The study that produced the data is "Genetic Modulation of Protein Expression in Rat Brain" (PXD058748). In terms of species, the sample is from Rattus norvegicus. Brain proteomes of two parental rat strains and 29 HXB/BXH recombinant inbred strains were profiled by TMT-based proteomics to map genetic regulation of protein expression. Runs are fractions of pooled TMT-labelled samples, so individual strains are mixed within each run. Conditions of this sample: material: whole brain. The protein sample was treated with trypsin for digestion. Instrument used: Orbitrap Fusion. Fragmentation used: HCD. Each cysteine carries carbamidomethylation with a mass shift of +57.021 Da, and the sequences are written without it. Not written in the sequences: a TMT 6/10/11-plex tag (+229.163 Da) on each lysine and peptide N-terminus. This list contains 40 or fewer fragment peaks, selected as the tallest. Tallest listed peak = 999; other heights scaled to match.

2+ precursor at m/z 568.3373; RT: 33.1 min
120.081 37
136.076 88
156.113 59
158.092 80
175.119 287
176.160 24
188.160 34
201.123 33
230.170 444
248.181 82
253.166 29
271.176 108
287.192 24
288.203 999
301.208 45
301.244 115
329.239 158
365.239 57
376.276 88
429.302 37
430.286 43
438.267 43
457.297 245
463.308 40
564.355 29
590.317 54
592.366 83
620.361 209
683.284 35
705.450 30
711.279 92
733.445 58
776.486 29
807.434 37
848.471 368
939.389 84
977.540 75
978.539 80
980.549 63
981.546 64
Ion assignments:
ion	m/z
y2+	288.203
tag ion	230.170
b5+	848.471
y1+	175.119
b2+	457.297
b3+	620.361
b1+	329.239
a1+	301.244
y2-NH3+	271.176
immonium Y	136.076
a3+	592.366
y1-NH3+	158.092
b4+	733.445
a2+	429.302
y6+	807.434
a4+	705.450
Sequence: VQYIDLR - 99%
PTMs: only the fixed ones; Error: +0.0 ppm; Intensity explained: 73%; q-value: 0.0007; Source protein: AarF domain containing kinase 5 (Adck5, G3V9I7); Residues: 296-302; Species: Rattus norvegicus; Neutral mass: 1134.660 Da